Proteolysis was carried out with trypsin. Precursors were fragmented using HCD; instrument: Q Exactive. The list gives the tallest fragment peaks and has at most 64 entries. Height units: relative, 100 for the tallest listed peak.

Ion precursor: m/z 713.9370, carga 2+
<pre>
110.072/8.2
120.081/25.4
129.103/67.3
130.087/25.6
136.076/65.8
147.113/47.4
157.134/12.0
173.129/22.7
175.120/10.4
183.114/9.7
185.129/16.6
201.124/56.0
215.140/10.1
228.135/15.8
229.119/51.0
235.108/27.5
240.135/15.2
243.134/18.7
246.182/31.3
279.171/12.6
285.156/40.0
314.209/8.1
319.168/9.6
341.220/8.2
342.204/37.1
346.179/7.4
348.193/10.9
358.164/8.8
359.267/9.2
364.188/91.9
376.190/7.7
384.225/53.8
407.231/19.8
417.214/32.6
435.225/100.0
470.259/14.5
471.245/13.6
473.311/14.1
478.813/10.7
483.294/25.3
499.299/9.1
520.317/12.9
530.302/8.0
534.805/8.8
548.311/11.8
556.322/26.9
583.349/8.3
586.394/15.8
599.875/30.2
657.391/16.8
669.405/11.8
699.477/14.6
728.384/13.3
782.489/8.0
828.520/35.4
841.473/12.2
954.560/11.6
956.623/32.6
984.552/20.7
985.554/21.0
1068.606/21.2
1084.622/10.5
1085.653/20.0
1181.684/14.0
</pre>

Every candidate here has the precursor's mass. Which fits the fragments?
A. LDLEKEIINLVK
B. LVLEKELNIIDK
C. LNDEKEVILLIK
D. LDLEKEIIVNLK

A; LDLEKEIINLVK. Compare the matched b and y ions: 21 for A, 2 for B, 4 for C and 16 for D.

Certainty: high
Explained peaks:
mz,ion
147.113,y1
246.182,y2
359.267,y3
473.311,y4
586.394,y5
699.477,y6
828.520,y7
956.623,y8
478.813,y8^2+
1085.653,y9
599.875,y10^2+
657.391,y11^2+
229.119,b2
342.204,b3
471.245,b4
728.384,b6
841.473,b7
954.560,b8
1068.606,b9
534.805,b9^2+
1181.684,b10
129.103,y1-H2O
130.087,y1-NH3
201.124,a2
314.209,a3
341.220,IIN internal
358.164,DLE internal